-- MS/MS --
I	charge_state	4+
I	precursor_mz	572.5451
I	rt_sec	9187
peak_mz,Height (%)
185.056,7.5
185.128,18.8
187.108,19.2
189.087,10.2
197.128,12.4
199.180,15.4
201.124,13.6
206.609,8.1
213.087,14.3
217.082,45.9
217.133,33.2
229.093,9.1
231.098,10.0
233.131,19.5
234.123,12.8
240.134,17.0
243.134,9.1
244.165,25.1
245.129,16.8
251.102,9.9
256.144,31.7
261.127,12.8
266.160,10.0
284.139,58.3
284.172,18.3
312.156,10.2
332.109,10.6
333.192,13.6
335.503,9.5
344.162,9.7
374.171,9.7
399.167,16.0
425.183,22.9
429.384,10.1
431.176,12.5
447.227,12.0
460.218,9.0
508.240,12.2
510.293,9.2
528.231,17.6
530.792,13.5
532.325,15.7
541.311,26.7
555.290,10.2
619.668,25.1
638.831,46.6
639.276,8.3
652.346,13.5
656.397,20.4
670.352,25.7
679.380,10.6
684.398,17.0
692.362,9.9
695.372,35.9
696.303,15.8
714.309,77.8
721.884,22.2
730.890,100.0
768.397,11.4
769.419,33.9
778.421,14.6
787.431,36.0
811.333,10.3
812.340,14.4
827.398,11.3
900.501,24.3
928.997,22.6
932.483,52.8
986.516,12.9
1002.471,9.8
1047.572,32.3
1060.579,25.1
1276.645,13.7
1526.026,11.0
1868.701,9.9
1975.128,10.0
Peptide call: VSEDPWIALSEKYVEGSLHK (firm, 99%)
Modified residues: none
Theoretical neutral mass: 2286.1532 Da
Share of listed intensity explained: 63%
Backbone bonds with an ion: 14 of 19
Organism: Chlorobaculum tepidum
Peaks accounted for:
  185.128 int(IA)
  187.108 b2
  189.087 int(SE-CO)
  201.124 int(LS)
  213.087 int(DP)
  217.082 int(SE)
  256.144 int(PW-CO)
  266.160 y2-H2O
  284.139 int(PW)
  284.172 y2
  332.109 int(SED)
  399.167 int(DPW)
  431.176 b4
  508.240 int(SEKY)
  528.231 b5
  530.792 y9²⁺
  541.311 y5
  619.668 y16³⁺
  638.831 y11²⁺
  652.346 y6-H2O
  670.352 y6
  695.372 y12²⁺
  696.303 b6-H2O
  714.309 b6
  721.884 y13-H2O²⁺
  730.890 y13²⁺
  769.419 y7
  778.421 y14-H2O²⁺
  787.431 y14²⁺
  827.398 b7
  928.997 y16²⁺
  932.483 y8
  986.516 y17²⁺
  1060.579 y9
  1276.645 y11

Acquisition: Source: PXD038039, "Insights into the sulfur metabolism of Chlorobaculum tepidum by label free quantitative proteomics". The analysed material came from Chlorobaculum tepidum TLS. Recorded for this sample: material: whole cell lysate; time: 20 hours post incubation. Proteins were proteolysed with trypsin. The fragmentation method was HCD.